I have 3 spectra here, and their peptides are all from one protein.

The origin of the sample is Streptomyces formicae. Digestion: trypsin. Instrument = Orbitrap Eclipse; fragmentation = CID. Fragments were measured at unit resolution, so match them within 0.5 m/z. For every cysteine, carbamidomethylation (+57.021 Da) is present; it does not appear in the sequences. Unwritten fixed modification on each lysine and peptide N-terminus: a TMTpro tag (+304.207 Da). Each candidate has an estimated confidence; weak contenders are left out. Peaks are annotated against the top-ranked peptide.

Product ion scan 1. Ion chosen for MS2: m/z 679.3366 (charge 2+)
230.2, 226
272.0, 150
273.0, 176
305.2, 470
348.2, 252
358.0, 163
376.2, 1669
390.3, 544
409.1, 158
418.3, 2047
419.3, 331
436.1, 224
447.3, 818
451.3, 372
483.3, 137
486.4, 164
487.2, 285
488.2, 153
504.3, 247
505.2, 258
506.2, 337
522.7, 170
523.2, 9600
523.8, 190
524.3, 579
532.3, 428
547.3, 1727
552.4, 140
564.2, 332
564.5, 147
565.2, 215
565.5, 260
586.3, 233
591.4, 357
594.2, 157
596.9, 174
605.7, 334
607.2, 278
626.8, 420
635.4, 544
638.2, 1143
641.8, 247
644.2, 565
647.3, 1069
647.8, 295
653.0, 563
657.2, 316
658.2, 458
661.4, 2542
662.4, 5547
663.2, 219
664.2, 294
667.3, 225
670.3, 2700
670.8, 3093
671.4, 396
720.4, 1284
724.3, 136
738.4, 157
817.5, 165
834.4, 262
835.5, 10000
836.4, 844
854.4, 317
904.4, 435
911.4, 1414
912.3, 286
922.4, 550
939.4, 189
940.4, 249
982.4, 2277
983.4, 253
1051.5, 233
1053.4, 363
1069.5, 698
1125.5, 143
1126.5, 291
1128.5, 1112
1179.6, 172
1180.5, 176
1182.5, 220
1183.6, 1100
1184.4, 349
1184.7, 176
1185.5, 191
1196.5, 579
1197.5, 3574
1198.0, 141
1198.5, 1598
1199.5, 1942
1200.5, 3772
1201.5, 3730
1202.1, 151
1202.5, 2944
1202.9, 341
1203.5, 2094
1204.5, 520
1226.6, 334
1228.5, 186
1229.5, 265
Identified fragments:
mz,ion
348.2,a1
376.2,b1
418.3,y3-H2O
436.1,y3
447.3,b2
504.3,b3
505.2,y4-H2O
506.2,y4-NH3
523.2,y4
591.4,b4
638.2,y5
670.8,p-H2O²⁺
720.4,b5
835.5,b6
836.4,b6 13C
854.4,y7
904.4,b7-H2O
911.4,y8
912.3,y8 13C
922.4,b7
982.4,y9
983.4,y9 13C
1051.5,b8-H2O
1069.5,b8
1183.6,b9
Peptide call: AAGSEDSFNR
Confidence in the match: secure

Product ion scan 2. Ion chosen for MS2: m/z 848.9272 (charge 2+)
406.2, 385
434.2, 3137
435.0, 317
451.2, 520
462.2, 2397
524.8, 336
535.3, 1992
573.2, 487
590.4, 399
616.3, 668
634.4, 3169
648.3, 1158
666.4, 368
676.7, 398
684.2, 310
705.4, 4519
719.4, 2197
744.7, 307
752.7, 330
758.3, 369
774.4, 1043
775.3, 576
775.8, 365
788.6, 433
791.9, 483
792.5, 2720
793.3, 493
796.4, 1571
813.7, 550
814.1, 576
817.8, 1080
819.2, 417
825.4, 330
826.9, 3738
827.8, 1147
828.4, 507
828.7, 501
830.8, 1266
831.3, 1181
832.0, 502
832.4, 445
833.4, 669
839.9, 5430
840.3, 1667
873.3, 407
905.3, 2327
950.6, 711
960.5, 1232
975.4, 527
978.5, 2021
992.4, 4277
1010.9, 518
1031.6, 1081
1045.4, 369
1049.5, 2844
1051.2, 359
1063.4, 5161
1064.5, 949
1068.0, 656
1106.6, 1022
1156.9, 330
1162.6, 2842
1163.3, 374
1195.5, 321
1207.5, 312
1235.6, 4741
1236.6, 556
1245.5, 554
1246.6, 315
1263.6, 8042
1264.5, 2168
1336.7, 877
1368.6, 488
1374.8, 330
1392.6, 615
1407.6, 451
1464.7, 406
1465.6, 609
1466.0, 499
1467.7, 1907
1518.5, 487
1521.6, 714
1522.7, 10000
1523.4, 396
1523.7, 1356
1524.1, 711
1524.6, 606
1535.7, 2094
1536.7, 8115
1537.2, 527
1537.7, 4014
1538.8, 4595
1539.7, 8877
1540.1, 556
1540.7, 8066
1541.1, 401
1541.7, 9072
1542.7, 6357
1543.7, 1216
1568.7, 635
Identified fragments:
mz,ion
406.2,a1
434.2,b1
462.2,y4
535.3,b2
616.3,b3-H2O
634.4,b3
648.3,y6
705.4,b4
719.4,y7
774.4,b5-H2O
775.3,b5-H2O 13C
792.5,b5
793.3,b5 13C
839.9,p-H2O²⁺
905.3,y8
960.5,b6-H2O
975.4,y9-NH3
978.5,b6
992.4,y9
1031.6,b7-H2O
1045.4,y10-H2O
1049.5,b7
1063.4,y10
1064.5,y10 13C
1106.6,b8
1162.6,y11
1235.6,b9
1236.6,b9 13C
1245.5,y12-H2O
1263.6,y12
1264.5,y12 13C
1336.7,b10
1522.7,b12
Peptide call: ETVASWAGETADR
Confidence in the match: secure

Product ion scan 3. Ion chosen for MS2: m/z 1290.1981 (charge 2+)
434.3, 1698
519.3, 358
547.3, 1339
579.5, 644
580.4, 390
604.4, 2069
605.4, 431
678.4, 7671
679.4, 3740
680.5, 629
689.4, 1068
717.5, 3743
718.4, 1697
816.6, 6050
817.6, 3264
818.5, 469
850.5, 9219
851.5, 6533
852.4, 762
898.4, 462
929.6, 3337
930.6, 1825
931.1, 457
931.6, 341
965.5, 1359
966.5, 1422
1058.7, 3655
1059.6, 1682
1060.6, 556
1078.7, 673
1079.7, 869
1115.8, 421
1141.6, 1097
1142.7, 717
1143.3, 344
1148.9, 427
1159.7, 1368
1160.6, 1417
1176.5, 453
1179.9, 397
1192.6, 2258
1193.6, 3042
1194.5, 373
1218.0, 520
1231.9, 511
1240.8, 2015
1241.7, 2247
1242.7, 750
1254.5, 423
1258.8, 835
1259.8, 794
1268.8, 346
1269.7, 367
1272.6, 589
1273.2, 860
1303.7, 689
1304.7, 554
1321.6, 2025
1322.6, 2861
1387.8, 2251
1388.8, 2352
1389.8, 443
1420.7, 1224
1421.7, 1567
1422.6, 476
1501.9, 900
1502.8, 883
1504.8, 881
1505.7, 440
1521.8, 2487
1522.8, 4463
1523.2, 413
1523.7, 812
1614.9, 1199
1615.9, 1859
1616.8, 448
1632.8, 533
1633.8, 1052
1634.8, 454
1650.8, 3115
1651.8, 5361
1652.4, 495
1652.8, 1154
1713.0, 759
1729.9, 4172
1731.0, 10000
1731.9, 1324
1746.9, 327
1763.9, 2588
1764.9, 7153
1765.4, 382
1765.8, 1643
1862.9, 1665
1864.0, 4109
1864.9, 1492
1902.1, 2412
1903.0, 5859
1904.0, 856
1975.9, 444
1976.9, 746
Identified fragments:
mz,ion
434.3,b1
519.3,a2
547.3,b2
579.5,y5
604.4,b3
605.4,b3 13C
678.4,y6
679.4,y6 13C
689.4,a4
717.5,b4
718.4,b4 13C
816.6,b5
817.6,b5 13C
850.5,y8
929.6,b6
930.6,b6 13C
965.5,y9
1058.7,b7
1059.6,b7 13C
1078.7,y10
1141.6,b8-H2O
1159.7,b8
1192.6,y11
1240.8,b9-H2O
1241.7,b9-NH3
1242.7,b9-NH3 13C
1258.8,b9
1259.8,b9 13C
1303.7,y12-H2O
1304.7,y12-H2O 13C
1321.6,y12
1387.8,b10
1388.8,b10 13C
1420.7,y13
1501.9,b11
1502.8,b11 13C
1504.8,y14-NH3
1505.7,y14-NH3 13C
1521.8,y14
1614.9,b12
1632.8,y15-H2O
1633.8,y15-NH3
1634.8,y15-NH3 13C
1650.8,y15
1713.0,b13-NH3
1729.9,b13
1746.9,y16-NH3
1763.9,y16
1862.9,y17
1902.1,b15
1975.9,y18
Peptide call: ELGLVIETVENLDGDVGYLAR
Confidence in the match: secure

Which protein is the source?
DeoR-family transcriptional regulator (KY5_1439c, A0A291Q4N6).

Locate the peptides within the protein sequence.
AAGSEDSFNR (45-54), ELGLVIETVENLDGDVGYLAR (65-85), ETVASWAGETADR (241-253).

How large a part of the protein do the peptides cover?
14% coverage, from 44 of 325 residues.